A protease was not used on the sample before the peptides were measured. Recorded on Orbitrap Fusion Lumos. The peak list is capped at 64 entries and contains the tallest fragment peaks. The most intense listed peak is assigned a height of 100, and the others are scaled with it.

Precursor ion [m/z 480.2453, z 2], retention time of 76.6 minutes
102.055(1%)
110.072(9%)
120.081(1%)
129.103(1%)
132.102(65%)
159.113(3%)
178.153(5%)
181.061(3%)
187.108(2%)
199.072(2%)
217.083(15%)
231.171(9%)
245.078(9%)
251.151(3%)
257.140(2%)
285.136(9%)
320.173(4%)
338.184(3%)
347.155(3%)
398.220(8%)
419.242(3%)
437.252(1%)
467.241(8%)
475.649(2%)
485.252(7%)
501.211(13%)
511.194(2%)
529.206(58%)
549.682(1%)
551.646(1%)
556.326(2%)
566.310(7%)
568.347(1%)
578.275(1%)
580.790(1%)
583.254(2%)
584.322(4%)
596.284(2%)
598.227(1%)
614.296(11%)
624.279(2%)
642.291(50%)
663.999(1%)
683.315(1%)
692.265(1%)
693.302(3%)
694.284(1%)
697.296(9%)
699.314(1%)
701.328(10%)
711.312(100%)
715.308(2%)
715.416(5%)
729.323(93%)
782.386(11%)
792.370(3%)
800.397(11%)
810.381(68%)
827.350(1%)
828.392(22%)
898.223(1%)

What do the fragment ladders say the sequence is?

With m/z 480.2453 and charge 2+, the precursor has a neutral mass of 958.476 Da.

y series from the C-terminal end, starting value H2O + H+ (19.018):
y1 132.102: +113.084 = L/I
y2 231.171: +99.069 = V
y? 568.347: +337.176 = unidentified residues
y? 715.416: +147.069 = F
Intact peptide (MH+) less the final y ion: 244.07 = a gap consistent with D + E

The b-ion series, read from the N-terminus, with a start of 1.007 (one proton):
b2 245.078: +244.071 = a gap consistent with D + E, or M(+15.99) + P
b4 529.206: +284.128 = a gap consistent with F + H
b5 642.291: +113.085 = L/I
b6 729.323: +87.032 = S
b7 828.392: +99.069 = V
From the last b ion up to MH+ less water: 113.08 = L/I

Across the two ladders, b 529.206 to the complement of y 568.347: 137.06 = H

Sequence with mass gaps: [gap 244.071]FHLSVL. L = Leu or Ile.

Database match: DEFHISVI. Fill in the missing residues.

DE weighs 244.070, for the gap of 244.071.
Total: 958.476 Da calculated, 958.476 Da from the precursor.

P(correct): 99%
Fragment annotation:
102.06 → Imm-E
110.07 → Imm-H
120.08 → Imm-F
132.10 → y1
159.11 → internal SV-CO
187.11 → internal SV
217.08 → a2
231.17 → y2
245.08 → b2
251.15 → internal HI
257.14 → internal FH-CO
285.14 → internal FH
320.17 → internal HIS-H2O
338.18 → internal HIS
398.22 → internal FHI
437.25 → internal HISV
485.25 → internal FHIS
501.21 → a4
511.19 → b4-H2O
529.21 → b4
568.35 → y5
614.30 → a5
624.28 → b5-H2O
642.29 → b5
701.33 → a6
711.31 → b6-H2O
715.42 → y6
729.32 → b6
800.40 → a7
810.38 → b7-H2O
828.39 → b7